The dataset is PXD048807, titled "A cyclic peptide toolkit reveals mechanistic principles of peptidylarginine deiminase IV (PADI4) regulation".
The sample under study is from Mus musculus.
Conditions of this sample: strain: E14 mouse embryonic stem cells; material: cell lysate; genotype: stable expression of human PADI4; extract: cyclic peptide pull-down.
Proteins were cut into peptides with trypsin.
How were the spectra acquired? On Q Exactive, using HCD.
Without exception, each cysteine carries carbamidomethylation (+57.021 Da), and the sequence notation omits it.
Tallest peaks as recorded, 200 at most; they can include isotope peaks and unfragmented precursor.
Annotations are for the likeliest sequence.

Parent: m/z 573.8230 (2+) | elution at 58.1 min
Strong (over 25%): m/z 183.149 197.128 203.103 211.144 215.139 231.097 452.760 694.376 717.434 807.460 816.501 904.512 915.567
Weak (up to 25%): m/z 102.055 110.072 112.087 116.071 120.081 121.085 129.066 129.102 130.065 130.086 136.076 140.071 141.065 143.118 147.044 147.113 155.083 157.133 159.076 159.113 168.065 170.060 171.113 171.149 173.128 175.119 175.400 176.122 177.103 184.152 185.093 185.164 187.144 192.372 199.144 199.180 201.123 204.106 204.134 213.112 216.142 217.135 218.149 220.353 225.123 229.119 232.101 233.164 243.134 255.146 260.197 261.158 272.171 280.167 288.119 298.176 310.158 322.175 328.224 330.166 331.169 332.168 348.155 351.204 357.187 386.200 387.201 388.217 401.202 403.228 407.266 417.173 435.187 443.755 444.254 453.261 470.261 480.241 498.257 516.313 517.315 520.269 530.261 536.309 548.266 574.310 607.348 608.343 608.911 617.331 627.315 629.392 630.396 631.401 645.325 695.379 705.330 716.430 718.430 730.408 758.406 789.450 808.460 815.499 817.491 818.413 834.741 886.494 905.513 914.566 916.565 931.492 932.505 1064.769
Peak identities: 147.113 y1 +K, 260.197 y2 +L, 407.266 y3 +F, 536.309 y4 +E, 607.348 y5 +A, 694.376 y6 +S, 807.460 y7 +L, 904.512 y8 +P, 452.760 y8++, 243.134 b2 +EL, 129.102 y1-H2O, 130.086 y1-NH3, 789.450 y7-H2O, 443.755 y8-H2O++, 225.123 b2-H2O, 322.175 b3-H2O, 102.055 a1, 215.139 a2, 280.167 int PLS-H2O, 288.119 int SAE, 298.176 int PLS, 348.155 int AEF, 401.202 int LSAE, 435.187 int SAEF, 498.257 int PLSAE, 645.325 int PLSAEF, 120.081 imm(F), 121.085 imm(F) 13C, 216.142 a2 13C, 444.254 y8-H2O++ 13C, 453.261 y8++ 13C, 695.379 y6 13C, 808.460 y7 13C, 905.513 y8 13C
Match: ELPLSAEFLK
Confidence: 99%
Cleavages seen: 8 of 9; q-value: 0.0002; From protein: tRNA (32-2'-O)-methyltransferase regulator THADA (Thada, A8C756); Protein positions: 1878-1887; Order taken from the database: E1-L2
Probable co-eluting peptide: TEVVSLLLDR [z=2] - 175.119 y1, 231.097 b2, 330.166 b3, 403.228 y3, 516.313 y4, 716.430 y6, 815.499 y7, 914.566 y8